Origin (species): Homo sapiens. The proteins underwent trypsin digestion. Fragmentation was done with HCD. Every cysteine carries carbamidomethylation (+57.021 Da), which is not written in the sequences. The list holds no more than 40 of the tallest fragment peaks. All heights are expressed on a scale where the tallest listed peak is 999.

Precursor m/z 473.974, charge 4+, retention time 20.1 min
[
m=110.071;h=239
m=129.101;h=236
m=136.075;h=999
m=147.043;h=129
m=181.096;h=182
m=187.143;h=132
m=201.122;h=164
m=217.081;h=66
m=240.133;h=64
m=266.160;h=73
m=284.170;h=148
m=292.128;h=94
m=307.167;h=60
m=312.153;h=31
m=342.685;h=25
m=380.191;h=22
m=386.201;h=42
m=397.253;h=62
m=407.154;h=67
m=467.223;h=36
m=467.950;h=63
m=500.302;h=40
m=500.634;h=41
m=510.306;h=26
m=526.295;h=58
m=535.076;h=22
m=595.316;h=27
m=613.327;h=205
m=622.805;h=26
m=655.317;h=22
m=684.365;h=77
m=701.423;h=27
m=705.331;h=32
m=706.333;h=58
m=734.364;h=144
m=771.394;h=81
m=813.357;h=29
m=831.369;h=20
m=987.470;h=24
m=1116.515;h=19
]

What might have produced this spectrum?
1) YQDIEKESESASELHK 99%

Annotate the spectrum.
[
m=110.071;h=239 imm H
m=129.101;h=236 y1-H2O
m=136.075;h=999 imm Y
m=147.043;h=129 ?
m=181.096;h=182 ?
m=187.143;h=132 ?
m=201.122;h=164 ?
m=217.081;h=66 int(ES)
m=240.133;h=64 ?
m=266.160;h=73 y2-H2O
m=284.170;h=148 y2
m=292.128;h=94 b2
m=307.167;h=60 y5²⁺
m=312.153;h=31 ?
m=342.685;h=25 y6²⁺
m=380.191;h=22 int(ELH)
m=386.201;h=42 y7²⁺
m=397.253;h=62 y3
m=407.154;h=67 b3
m=467.223;h=36 int(SELH)
m=467.950;h=63 ?
m=500.302;h=40 ?
m=500.634;h=41 ?
m=510.306;h=26 ?
m=526.295;h=58 y4
m=535.076;h=22 ?
m=595.316;h=27 y5-H2O
m=613.327;h=205 y5
m=622.805;h=26 y11²⁺
m=655.317;h=22 ?
m=684.365;h=77 y6
m=701.423;h=27 ?
m=705.331;h=32 ?
m=706.333;h=58 ?
m=734.364;h=144 ?
m=771.394;h=81 y7
m=813.357;h=29 ?
m=831.369;h=20 ?
m=987.470;h=24 y9
m=1116.515;h=19 y10
]

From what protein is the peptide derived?
Chromodomain-helicase-DNA-binding protein 1-like (CHD1L, Q86WJ1), residues 237 to 252.